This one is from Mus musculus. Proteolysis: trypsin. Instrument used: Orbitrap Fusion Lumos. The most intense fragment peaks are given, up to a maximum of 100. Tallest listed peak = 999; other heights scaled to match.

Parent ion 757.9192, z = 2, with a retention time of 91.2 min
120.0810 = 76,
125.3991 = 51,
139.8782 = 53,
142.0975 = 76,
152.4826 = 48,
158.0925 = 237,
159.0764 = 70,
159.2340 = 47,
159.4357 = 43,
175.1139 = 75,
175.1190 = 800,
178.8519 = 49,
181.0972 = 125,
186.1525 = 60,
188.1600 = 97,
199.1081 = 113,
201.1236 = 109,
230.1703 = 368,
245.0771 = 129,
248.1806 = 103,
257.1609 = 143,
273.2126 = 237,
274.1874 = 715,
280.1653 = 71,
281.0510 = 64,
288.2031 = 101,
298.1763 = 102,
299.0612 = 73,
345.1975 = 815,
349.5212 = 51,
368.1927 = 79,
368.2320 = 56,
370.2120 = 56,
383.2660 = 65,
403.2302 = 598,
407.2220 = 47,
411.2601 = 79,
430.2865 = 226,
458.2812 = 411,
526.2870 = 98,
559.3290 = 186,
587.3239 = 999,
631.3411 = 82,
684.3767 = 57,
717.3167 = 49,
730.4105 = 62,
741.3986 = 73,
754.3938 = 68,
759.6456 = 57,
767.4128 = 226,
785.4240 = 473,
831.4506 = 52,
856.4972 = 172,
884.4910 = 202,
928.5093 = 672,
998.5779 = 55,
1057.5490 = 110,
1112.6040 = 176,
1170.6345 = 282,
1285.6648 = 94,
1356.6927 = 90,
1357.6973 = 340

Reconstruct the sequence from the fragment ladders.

Precursor m/z 757.9192, charge 2+, neutral mass 1513.824 Da.

The y series goes from the C-terminus, and its starting value is water plus a proton (19.018):
y1 175.1190: +156.1012 = R
y2 274.1874: +99.0684 = V
y3 403.2302: +129.0428 = E
y5 631.3411: +228.1109 = a gap, perhaps D + L/I, or E + V, or M + P
y6 730.4105: +99.0694 = V
y7 831.4506: +101.0401 = T
y8 928.5093: +97.0587 = P
y9 1057.5490: +129.0397 = E
y10 1170.6345: +113.0855 = L/I
Remaining mass between the last y ion and MH+: 344.20 = D with the terminal +229.16

b ladder from the N-terminus, baseline proton = 1.007:
b1 345.1975: +344.1902 = D with the terminal +229.16
b2 458.2812: +113.0837 = L/I
b3 587.3239: +129.0427 = E
b4 684.3767: +97.0528 = P
b5 785.4240: +101.0473 = T
b6 884.4910: +99.0670 = V
b8 1112.6040: +228.1130 = a gap, perhaps D + L/I, or E + V, or M + P
MH+ less water exceeds the last b ion by 384.22, corresponding to residues left unassigned

Putting the steps together: (tmt)-DLEPTV{228.1130}EVR. This is not a full sequence. Leu and Ile weigh the same, so both are written L.

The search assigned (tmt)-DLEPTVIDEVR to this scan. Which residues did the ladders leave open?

ID weighs 228.111, for the gap of 228.1130.
Peptide mass: 1513.819 Da (calculated).

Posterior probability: 99%
Ion assignments: 158.0925 (y1-NH3); 175.1190 (y1); 181.0972 (internal PT-H2O); 199.1081 (internal PT); 201.1236 (internal TV); 230.1703 (whole tag); 245.0771 (internal DE); 257.1609 (y2-NH3); 274.1874 (y2); 280.1653 (internal PTV-H2O); 298.1763 (internal PTV); 345.1975 (b1); 403.2302 (y3); 411.2601 (internal PTVI); 430.2865 (a2); 458.2812 (b2); 526.2870 (internal PTVID); 559.3290 (a3); 587.3239 (b3); 631.3411 (y5); 684.3767 (b4); 730.4105 (y6); 767.4128 (b5-H2O); 785.4240 (b5); 831.4506 (y7); 856.4972 (a6); 884.4910 (b6); 928.5093 (y8); 1057.5490 (y9); 1112.6040 (b8); 1170.6345 (y10)